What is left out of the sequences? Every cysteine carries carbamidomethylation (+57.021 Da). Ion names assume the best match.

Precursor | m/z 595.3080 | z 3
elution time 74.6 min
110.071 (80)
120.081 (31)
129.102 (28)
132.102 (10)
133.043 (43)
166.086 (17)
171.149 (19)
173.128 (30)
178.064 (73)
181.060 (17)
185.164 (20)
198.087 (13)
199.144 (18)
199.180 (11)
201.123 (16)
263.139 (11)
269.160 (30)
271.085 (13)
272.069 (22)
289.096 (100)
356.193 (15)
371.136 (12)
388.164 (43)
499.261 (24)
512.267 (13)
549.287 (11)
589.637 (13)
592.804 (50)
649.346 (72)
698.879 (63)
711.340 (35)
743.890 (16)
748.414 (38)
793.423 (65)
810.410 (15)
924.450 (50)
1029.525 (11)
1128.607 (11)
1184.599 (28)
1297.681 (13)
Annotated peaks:
132.102 y1
269.160 y2
356.193 y3
549.287 y10^2+
1184.599 y11
592.804 y11^2+
1297.681 y12
649.346 y12^2+
698.879 y13^2+
748.414 y14^2+
289.096 b2
388.164 b3
271.085 b2-H2O
272.069 b2-NH3
371.136 b3-NH3
133.043 a1
589.637 p-NH3^3+
171.149 VV-CO internal
173.128 IS-CO internal
199.144 VV internal
201.123 IS internal
499.261 NLRD internal
110.071 immonium H
Likeliest peptide: CQVVISSNLRDGVSHL
P(correct): 99%
Competing matches: none
Chemical formula: C74H126N24O25S; Monoisotopic mass: 1782.9047 Da; Precursor mass error: -1.4 ppm; Cleavages seen: 8 of 15; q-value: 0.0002; Protein match: Solute carrier family 12 member 5 (SLC12A5, Q9H2X9); Precursor neutral mass: 1782.902 Da

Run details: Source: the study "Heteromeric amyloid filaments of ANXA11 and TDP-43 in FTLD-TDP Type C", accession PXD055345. Taxonomy: Homo sapiens. Sarkosyl-insoluble filaments were extracted from cortex of individuals with FTLD-TDP Type C and analysed by chymotryptic peptide mass spectrometry. The aim was to identify the proteins that make up the filaments, including ANXA11 together with TDP-43. Runs are STAGE-tip peptide fractions from two individuals. The proteins had been digested by chymotrypsin. The peptide ions were fragmented by HCD; the mass spectrometer was Q Exactive Plus.